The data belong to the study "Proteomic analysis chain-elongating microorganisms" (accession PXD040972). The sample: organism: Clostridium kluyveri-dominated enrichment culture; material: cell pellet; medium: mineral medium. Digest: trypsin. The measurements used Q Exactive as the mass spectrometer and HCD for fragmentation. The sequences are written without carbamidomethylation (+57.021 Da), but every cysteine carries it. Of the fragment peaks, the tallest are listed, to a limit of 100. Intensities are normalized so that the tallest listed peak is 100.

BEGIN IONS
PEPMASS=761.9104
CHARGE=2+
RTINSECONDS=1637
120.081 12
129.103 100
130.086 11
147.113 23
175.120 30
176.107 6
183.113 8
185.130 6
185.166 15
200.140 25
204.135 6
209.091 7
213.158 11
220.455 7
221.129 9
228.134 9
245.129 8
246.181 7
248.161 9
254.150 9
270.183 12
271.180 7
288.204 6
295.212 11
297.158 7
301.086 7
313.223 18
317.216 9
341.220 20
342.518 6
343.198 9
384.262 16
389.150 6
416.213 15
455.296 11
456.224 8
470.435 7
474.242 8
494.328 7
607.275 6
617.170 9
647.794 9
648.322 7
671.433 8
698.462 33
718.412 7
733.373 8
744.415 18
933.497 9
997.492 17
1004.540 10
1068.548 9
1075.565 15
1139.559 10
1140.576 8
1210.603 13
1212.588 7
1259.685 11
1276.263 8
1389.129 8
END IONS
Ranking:
- AKLAAATVAM(+15.99)ETTTK [high, 99%]
Chemical formula: C64H115N17O23S
Calculated monoisotopic mass: 1521.8072 Da
Precursor error: -0.7 ppm
Intensity explained: 43%
Neutral mass: 1521.806 Da
Order taken from the database: A1-K2, T7-T13
Identified fragments: y1-H2O = 129.103 | y1-NH3 = 130.086 | y1 = 147.113 | b2-NH3 = 183.113 | b2 = 200.140 | y2 = 248.161 | b3-H2O = 295.212 | b3 = 313.223 | int AATV = 343.198 | b4 = 384.262 | b5 = 455.296 | y7-CH4SO = 733.373 | y9 = 997.492 | y11-CH4SO = 1075.565 | y11 = 1139.559 | y12 = 1210.603 | y13-CH4SO = 1259.685